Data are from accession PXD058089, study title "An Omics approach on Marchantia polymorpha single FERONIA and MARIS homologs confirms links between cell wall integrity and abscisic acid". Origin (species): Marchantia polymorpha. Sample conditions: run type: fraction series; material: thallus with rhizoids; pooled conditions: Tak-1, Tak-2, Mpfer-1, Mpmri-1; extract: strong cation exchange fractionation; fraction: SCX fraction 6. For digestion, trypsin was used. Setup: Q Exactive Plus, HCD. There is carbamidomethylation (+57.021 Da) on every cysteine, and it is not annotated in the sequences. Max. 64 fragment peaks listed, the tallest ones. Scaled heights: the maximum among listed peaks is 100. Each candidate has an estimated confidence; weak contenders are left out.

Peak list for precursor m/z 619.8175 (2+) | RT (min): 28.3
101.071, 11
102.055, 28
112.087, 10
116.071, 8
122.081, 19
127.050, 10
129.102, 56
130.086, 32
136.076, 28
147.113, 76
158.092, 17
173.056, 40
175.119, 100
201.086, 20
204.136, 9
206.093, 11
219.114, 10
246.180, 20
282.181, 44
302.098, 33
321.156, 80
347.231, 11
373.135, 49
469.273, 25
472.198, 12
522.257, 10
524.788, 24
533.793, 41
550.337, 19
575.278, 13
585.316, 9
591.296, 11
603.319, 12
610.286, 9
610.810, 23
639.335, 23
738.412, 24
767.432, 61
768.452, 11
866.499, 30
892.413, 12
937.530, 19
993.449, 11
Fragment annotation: y1 +K at 147.11 | y2 +V at 246.18 | y3 +T at 347.23 | y5 +EY at 639.34 | y6 +K at 767.43 | y7 +V at 866.50 | y8 +A at 937.53 | y8^2 at 469.27 | y9^2 +E at 533.79 | y10^2 +D at 591.30 | b2 +GD at 173.06 | b3 +E at 302.10 | b4 +A at 373.14 | b5 +V at 472.20 | b8 +KEY at 892.41 | b9 +T at 993.45 | y1-H2O at 129.10 | y1-NH3 at 130.09 | y9-H2O^2 at 524.79 | parent-H2O^2 at 610.81 | int(EA) at 201.09 | int(KEYT) at 522.26 | imm E at 102.06 | imm Y at 136.08
First choice: GDEAVKEYTVK - almost certain, 99%
PTMs: none | Chemical formula: C54H87N13O20 | Monoisotopic mass: 1237.6190 Da | Precursor mass error: +1.1 ppm | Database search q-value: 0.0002 | Measured neutral mass: 1237.620 Da | Residues the ladder does not order: E7-Y8